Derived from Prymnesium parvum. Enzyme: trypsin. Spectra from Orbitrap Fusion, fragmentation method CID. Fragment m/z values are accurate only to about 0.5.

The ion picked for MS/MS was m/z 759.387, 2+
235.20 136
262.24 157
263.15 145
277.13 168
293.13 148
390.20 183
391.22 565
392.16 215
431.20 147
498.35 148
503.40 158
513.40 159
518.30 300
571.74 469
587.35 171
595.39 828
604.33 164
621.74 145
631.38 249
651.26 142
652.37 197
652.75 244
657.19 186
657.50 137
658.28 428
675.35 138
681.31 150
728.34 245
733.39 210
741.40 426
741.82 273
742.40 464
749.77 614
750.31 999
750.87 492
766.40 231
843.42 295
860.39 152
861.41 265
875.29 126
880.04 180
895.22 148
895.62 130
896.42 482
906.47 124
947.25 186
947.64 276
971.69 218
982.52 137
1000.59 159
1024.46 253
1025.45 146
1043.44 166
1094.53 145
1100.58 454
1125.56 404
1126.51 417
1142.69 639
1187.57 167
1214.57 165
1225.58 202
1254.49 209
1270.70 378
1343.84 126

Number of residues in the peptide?
Number of residues: 13.

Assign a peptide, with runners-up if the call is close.
GVFNEQTFPHITK (confidence 99%)

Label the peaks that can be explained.
y4 = 498.35 | y5 = 595.39 | y6 = 742.40 | y7 = 843.42 | y8 = 971.69 | y9 = 1100.58 | y10 = 1214.57 | y11++ = 681.31 | b6 = 675.35 | b11 = 1270.70 | b6-NH3 = 658.28 | b8-NH3 = 906.47 | a4 = 390.20 | p-H2O++ = 750.31

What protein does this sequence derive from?
Serine/threonine protein phosphatase 2A regulatory subunit (AB1Y20_015384, A0AB34K0Q9), residues 134 to 146.

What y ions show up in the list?
y4, y5, y6, y7, y8, y9, y10 and y11.

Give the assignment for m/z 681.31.
m/z 681.31 is assigned as y11++, that is, the last 11 residues (FNEQTFPHITK), charge 2+.

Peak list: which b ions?
b6 and b11.